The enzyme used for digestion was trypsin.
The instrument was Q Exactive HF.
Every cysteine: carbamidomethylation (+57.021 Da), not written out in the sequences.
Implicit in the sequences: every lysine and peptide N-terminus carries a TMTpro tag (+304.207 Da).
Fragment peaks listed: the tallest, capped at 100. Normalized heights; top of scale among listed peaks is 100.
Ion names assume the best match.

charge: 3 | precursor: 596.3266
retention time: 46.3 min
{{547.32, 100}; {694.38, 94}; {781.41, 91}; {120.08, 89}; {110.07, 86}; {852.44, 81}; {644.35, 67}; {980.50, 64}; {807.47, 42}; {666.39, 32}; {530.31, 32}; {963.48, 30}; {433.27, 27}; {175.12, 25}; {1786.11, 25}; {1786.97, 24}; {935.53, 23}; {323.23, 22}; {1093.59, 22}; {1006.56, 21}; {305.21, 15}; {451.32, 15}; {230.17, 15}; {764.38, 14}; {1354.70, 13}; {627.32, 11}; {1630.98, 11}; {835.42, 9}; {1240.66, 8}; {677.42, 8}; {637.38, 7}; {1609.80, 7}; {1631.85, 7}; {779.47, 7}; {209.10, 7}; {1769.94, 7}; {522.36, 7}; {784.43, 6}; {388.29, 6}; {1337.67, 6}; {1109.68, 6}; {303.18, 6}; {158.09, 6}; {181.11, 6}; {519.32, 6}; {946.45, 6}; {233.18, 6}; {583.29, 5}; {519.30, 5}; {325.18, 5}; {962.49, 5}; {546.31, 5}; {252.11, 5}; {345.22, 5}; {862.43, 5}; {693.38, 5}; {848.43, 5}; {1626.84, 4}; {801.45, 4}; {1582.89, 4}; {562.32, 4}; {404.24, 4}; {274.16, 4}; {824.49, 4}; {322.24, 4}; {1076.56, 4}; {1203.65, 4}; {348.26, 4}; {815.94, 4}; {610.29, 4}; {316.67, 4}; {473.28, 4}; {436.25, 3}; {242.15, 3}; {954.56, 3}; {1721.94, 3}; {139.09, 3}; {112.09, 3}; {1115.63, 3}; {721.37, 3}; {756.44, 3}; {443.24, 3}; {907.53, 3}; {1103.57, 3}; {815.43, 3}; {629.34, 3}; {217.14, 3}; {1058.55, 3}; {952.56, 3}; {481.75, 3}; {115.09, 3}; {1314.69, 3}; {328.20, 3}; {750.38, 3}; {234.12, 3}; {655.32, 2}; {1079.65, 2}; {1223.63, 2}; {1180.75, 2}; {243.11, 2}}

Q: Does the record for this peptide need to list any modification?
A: No, none.

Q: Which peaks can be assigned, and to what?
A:
175.12  y1
345.22  y3
473.28  y4
530.31  y5
644.35  y6
781.41  y7
852.44  y8
980.50  y9
1093.59  y10
1240.66  y11
1354.70  y12
433.27  b1
547.32  b2
694.38  b3
807.47  b4
935.53  b5
1006.56  b6
629.34  b8++
1314.69  b9
750.38  b11++
158.09  y1-NH3
328.20  y3-NH3
627.32  y6-NH3
764.38  y7-NH3
835.42  y8-NH3
963.48  y9-NH3
1076.56  y10-NH3
1223.63  y11-NH3
1337.67  y12-NH3
519.32  a2
666.39  a3
779.47  a4
907.53  a5
1786.97  precursor
181.11  int. AH-CO
209.10  int. AH
242.15  int. LQ
243.11  int. GQG
252.11  int. HN
110.07  immonium H
112.09  immonium R-NH3
120.08  immonium F
305.21  intact tag

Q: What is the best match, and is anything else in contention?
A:
1. QNFLQAHNGQGLR - high

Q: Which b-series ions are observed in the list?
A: b1, b2, b3, b4, b5, b6, b8, b9 and b11.

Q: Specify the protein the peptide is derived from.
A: Tyrosine-protein phosphatase non-receptor type 23 (Ptpn23, O88902), residues 1466 to 1478.